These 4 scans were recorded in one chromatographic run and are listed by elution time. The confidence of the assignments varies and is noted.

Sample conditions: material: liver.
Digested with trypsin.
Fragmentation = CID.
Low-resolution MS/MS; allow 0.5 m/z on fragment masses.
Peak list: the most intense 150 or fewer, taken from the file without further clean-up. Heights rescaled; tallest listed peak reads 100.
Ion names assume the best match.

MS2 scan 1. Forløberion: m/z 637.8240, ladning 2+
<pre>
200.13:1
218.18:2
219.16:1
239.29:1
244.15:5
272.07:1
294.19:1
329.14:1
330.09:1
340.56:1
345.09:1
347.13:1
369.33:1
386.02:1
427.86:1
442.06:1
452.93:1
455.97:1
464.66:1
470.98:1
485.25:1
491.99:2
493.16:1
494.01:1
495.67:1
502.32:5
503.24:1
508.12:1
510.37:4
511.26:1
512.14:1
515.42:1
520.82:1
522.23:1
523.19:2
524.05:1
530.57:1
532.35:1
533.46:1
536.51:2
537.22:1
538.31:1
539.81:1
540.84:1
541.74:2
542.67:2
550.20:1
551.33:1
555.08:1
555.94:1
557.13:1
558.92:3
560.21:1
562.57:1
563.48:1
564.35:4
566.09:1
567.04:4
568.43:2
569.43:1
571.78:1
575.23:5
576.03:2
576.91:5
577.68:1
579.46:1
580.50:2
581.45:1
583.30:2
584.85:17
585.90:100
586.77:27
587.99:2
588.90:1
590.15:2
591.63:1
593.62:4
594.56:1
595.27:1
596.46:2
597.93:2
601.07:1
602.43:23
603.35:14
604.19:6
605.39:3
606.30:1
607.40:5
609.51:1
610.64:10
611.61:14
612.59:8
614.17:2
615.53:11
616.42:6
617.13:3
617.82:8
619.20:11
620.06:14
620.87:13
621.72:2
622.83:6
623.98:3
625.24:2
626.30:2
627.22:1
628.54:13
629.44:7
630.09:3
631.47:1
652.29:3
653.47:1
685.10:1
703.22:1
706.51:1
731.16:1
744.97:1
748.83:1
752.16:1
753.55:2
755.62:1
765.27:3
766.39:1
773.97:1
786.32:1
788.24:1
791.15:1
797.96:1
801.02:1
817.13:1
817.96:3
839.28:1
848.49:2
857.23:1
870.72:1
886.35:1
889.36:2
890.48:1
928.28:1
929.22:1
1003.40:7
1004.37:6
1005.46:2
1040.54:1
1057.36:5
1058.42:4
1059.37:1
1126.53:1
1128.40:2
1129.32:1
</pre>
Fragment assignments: 218.18 is y2; 244.15 is a2; 502.32 is y8^2; 510.37 is y4; 511.26 is y4 iso1; 523.19 is b4; 524.05 is b4 iso1; 558.92 is y9^2; 628.54 is p-18^2; 652.29 is b5; 653.47 is b5 iso1; 765.27 is b6; 766.39 is b6 iso1; 889.36 is y7; 890.48 is y7 iso1; 1003.40 is y8; 1004.37 is y8 iso1; 1057.36 is b8; 1058.42 is b8 iso1; 1128.40 is b9; 1129.32 is b9 iso1
Suggested sequence: [+57.0215]-TLNHEIYEAK [less likely, 35%]
Precursor neutral mass: 1273.633 Da

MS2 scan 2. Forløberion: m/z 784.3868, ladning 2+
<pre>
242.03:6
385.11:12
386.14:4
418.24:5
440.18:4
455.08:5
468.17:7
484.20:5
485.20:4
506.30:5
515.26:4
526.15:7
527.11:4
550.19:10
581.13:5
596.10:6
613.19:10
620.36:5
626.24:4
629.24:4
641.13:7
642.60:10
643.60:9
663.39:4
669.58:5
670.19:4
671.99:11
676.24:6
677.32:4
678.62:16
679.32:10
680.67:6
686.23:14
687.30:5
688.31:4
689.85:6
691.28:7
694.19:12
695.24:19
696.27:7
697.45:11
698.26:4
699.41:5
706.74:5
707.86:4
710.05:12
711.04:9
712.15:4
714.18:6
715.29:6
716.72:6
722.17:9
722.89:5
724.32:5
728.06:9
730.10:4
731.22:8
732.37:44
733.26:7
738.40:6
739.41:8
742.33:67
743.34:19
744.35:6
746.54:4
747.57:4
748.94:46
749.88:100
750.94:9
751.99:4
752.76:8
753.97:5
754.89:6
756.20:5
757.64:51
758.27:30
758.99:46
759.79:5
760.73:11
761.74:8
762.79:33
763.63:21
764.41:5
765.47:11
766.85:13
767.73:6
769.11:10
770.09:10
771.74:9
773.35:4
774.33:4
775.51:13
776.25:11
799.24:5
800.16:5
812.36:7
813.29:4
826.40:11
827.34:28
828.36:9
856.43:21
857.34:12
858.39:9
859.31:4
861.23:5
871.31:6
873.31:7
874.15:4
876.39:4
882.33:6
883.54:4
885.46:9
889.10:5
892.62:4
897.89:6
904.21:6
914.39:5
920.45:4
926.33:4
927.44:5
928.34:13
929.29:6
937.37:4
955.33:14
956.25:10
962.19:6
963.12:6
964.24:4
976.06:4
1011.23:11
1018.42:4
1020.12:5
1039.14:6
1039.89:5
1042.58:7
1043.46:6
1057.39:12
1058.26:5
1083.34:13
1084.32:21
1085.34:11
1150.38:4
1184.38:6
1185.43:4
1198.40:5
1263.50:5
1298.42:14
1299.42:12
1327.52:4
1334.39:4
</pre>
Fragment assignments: 242.03 is a2; 385.11 is b3; 386.14 is b3 iso1; 418.24 is y4; 484.20 is b4; 581.13 is y5; 613.19 is b5; 695.24 is y6; 696.27 is y6 iso1; 724.32 is b6-18; 742.33 is b6; 743.34 is b6 iso1; 775.51 is p-18^2; 826.40 is y7; 873.31 is b7; 874.15 is b7 iso1; 937.37 is y8-18; 955.33 is y8; 956.25 is y8 iso1; 1084.32 is y9; 1085.34 is y9 iso1; 1150.38 is b9; 1263.50 is b10; 1298.42 is y11; 1299.42 is y11 iso1
Suggested sequence: [+57.0215]-LVDVEEMNYLASK [about even, 40%]
Precursor neutral mass: 1566.759 Da

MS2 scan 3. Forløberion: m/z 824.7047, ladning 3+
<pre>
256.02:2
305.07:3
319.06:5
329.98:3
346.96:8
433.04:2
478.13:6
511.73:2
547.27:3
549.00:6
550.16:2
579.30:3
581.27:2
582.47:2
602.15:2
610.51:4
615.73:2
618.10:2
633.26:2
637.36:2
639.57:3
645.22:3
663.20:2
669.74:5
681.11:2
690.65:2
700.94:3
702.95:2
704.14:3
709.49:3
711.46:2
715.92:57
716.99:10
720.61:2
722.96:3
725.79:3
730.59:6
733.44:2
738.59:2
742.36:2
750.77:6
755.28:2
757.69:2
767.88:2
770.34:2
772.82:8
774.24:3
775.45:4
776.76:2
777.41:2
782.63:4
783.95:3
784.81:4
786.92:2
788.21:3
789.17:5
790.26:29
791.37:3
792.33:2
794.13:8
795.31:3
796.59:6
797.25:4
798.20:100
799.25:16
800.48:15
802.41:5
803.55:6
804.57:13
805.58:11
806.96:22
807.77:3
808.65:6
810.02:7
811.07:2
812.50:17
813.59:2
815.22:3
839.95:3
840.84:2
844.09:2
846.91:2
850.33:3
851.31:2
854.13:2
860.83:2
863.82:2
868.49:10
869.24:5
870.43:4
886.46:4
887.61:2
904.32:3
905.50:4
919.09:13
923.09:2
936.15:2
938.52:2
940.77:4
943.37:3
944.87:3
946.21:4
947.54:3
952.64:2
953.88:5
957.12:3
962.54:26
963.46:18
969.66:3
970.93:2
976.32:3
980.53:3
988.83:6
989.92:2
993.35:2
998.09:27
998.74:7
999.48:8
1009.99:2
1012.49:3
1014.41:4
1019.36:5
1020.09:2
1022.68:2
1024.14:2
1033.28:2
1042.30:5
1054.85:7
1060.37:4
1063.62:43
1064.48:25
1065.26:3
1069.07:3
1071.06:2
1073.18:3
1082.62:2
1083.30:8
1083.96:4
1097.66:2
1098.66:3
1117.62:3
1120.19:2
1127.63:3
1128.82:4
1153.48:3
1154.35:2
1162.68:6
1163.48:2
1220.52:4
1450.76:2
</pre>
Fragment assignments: 346.96 is b2; 549.00 is b4; 550.16 is b4 iso1; 715.92 is y6; 716.99 is y6 iso1; 794.13 is b7; 795.31 is b7 iso1; 812.50 is y7-17; 813.59 is y7-17 iso1; 868.49 is y16^2 or y8-18; 886.46 is y8; 887.61 is y8 iso1; 919.09 is y17^2; 962.54 is y18^2; 998.09 is y19^2 or b18^2; 1063.62 is y20^2
Suggested sequence: [+57.0215]-C[+57.0215]EMASTGEVAC[+57.0215]FGEGIHTAFLK [more likely than not, 70%] / C[+57.0215]E[+57.0215]MASTGEVAC[+57.0215]FGEGIHTAFLK [less likely, 15%]
The site of the modification is ambiguous.
Precursor neutral mass: 2471.092 Da

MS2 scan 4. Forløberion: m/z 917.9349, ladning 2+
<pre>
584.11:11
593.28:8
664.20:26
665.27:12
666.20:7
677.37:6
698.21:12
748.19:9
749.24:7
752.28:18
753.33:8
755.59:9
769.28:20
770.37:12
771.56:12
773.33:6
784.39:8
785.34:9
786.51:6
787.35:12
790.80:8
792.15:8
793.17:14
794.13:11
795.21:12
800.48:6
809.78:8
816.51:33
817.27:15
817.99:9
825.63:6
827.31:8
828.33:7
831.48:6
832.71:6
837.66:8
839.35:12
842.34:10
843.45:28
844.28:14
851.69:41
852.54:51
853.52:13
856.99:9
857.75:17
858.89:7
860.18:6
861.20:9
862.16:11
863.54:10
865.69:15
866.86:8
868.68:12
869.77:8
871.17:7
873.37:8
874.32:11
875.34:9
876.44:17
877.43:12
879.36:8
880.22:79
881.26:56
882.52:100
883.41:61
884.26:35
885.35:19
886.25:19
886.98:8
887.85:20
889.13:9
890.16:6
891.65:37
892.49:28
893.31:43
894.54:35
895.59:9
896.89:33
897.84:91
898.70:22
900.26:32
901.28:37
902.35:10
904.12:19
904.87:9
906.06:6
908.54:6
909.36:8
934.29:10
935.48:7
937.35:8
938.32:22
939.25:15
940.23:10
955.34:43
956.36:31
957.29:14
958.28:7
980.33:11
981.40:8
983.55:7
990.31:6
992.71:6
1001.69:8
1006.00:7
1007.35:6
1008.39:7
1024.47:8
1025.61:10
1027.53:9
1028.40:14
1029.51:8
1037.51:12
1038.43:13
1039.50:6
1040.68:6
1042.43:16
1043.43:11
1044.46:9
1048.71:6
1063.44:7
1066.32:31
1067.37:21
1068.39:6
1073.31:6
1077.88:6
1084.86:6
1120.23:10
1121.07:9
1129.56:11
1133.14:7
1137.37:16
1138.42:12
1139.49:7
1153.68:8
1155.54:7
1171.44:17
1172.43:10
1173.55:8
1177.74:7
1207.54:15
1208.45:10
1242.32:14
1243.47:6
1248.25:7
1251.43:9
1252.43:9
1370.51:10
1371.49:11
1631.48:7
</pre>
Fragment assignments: 584.11 is b5; 593.28 is y5; 664.20 is y6; 665.27 is y6 iso1; 698.21 is b6; 752.28 is b7-17; 753.33 is b7-17 iso1; 769.28 is b7; 770.37 is b7 iso1; 793.17 is y7; 880.22 is y8; 881.26 is y8 iso1; 937.35 is b8-18; 938.32 is b8-17; 939.25 is b8-17 iso1; 955.34 is b8; 956.36 is b8 iso1; 1024.47 is b9-18; 1042.43 is b9; 1043.43 is b9 iso1; 1066.32 is y9; 1067.37 is y9 iso1; 1137.37 is y10; 1138.42 is y10 iso1; 1171.44 is b10; 1172.43 is b10 iso1; 1251.43 is y11; 1370.51 is b12
Suggested sequence: ILEDLNAWSEAQNFAN [almost certain, 99%]
Theoretical neutral mass: 1833.8533 Da | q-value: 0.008 | Precursor neutral mass: 1833.855 Da | Specificity: one end was not made by the enzyme | Order not shown by the fragments: I1-L5, N13-N16